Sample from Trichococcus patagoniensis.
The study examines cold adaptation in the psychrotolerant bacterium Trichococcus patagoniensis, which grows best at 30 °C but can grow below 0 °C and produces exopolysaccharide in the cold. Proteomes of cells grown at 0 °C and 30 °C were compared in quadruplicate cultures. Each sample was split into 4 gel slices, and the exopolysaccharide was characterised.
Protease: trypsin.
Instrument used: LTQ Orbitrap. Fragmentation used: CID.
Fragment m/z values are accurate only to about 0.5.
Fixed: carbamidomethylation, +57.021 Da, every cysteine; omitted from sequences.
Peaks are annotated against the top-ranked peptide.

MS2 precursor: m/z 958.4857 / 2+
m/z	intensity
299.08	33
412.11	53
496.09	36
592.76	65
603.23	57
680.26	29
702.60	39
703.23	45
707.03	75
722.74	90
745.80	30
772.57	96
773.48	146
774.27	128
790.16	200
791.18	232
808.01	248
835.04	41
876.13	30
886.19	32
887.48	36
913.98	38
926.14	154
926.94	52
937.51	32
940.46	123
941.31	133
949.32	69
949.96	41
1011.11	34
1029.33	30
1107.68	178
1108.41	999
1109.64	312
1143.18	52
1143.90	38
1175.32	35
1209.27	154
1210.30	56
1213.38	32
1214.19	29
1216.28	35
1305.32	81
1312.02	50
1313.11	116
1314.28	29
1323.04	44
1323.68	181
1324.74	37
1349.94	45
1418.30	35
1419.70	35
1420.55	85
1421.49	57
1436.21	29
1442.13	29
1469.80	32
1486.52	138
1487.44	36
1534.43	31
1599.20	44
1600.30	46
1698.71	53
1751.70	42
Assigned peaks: b4-H2O at 412.11 | y6 at 680.26 | b6 at 707.03 | b7-H2O at 790.16 | b7-NH3 at 791.18 | b7 at 808.01 | p-H2O²⁺ at 949.32 | y10 at 1108.41 | y11 at 1209.27 | y11 isotope at 1210.30 | b12-H2O at 1305.32 | y12 at 1323.68 | y12 isotope at 1324.74 | y13 at 1486.52 | y13 isotope at 1487.44 | b15 at 1698.71 | b16-H2O at 1751.70
Interpretation: NDSLYNTPPSFSIYVAK - highly likely, 90%
Molecular formula: C88H130N20O28 | Theoretical neutral mass: 1914.9363 Da | Precursor error: +10.7 ppm | Cleavages seen: 6 of 16 | Observed mass: 1914.957 Da | Stretches of unproven order: N1-L4, P8-F11, S12-V15, A16-K17